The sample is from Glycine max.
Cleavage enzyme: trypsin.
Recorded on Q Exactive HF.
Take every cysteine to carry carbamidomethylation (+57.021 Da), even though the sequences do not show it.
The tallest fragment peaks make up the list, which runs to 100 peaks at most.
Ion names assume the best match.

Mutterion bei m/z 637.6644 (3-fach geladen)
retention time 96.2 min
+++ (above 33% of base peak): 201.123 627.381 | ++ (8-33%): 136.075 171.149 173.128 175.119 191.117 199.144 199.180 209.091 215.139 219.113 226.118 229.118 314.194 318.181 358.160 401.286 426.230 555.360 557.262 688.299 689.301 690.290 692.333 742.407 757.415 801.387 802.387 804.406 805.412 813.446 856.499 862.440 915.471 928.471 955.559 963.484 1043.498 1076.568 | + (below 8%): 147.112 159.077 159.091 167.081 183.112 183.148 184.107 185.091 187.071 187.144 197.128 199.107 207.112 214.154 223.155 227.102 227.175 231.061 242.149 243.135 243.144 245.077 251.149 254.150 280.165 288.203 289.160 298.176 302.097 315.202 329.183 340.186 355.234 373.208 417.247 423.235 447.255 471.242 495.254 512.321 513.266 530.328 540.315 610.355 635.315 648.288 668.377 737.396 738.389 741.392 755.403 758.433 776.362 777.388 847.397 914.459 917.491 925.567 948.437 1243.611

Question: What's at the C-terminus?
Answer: Arginine (R).

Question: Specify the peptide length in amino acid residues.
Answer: Number of residues: 17.

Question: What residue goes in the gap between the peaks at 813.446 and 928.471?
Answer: Observed 115.025, residue mass 115.027, matched to aspartate (D).

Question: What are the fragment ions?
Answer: 175.119 -> y1; 288.203 -> y2; 401.286 -> y3; 530.328 -> y4; 627.381 -> y5; 314.194 -> y5(2+); 742.407 -> y6; 813.446 -> y7; 928.471 -> y8; 1043.498 -> y9; 1243.611 -> y11; 243.144 -> b2; 540.315 -> b5; 668.377 -> b6; 755.403 -> b7; 512.321 -> y4-H2O; 610.355 -> y5-NH3; 777.388 -> y14-H2O(2+); 226.118 -> b2-NH3; 737.396 -> b7-H2O; 426.230 -> b8-NH3(2+); 280.165 -> internal-PSL-H2O; 298.176 -> internal-PSL; 302.097 -> internal-DDA; 329.183 -> internal-SLQ; 340.186 -> internal-PEL; 513.266 -> internal-PSLQS

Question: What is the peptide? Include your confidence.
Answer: NKPSLQSLDDADPELLR
Confidence in the match: 0.99
Probably co-isolated: DLELLMMHNR/2 at m/z 636.31, with 229.118 -> b2; 289.160 -> y2; 358.160 -> b3; 471.242 -> b4; 557.262 -> y4; 688.299 -> y5; 801.387 -> y6